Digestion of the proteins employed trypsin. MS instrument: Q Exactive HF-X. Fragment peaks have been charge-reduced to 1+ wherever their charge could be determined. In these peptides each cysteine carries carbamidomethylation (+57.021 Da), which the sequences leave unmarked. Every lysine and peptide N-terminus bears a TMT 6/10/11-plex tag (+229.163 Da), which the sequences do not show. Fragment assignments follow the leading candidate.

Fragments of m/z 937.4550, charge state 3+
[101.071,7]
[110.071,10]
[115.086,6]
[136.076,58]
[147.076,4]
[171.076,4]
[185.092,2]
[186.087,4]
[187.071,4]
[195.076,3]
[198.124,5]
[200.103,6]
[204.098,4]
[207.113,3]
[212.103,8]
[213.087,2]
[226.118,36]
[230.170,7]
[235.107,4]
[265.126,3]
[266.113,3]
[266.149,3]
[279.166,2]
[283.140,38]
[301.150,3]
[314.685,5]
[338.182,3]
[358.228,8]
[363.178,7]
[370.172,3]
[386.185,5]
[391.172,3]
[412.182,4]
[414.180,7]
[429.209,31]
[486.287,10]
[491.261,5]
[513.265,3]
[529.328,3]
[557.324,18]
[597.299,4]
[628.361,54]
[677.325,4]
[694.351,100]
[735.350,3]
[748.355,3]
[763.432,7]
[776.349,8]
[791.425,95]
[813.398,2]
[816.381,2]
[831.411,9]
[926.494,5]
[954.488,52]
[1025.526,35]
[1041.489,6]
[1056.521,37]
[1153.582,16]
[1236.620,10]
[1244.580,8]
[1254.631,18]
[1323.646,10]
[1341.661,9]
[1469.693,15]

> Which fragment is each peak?
101.071: immonium Q, 110.071: immonium H, 136.076: immonium Y, 147.076: y1, 185.092: int(SP), 186.087: y2-H2O, 187.071: y2-NH3, 198.124: int(PQ-CO), 200.103: int(QA), 204.098: y2, 207.113: int(AY-CO), 226.118: int(PQ), 230.170: tag ion, 235.107: int(AY), 266.149: int(PPA), 283.140: int(PQG), 301.150: int(AQT), 358.228: b1, 363.178: int(PQH), 370.172: int(SPQG), 412.182: y4-NH3, 414.180: int(PQGM), 429.209: y4, 486.287: b2, 491.261: int(PPAPQ), 529.328: a3, 557.324: b3, 597.299: y6, 628.361: b4, 677.325: y7-NH3, 694.351: y7, 735.350: y14++, 763.432: a5, 791.425: b5, 831.411: y8, 926.494: a6, 954.488: b6, 1025.526: b7, 1056.521: y10, 1153.582: b8, 1236.620: b9-H2O, 1244.580: y12, 1254.631: b9, 1323.646: b10-H2O, 1341.661: b10, 1469.693: y14

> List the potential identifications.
{"QQAAYYAQTSPQGMPQHPPAPQGQ": "99%"}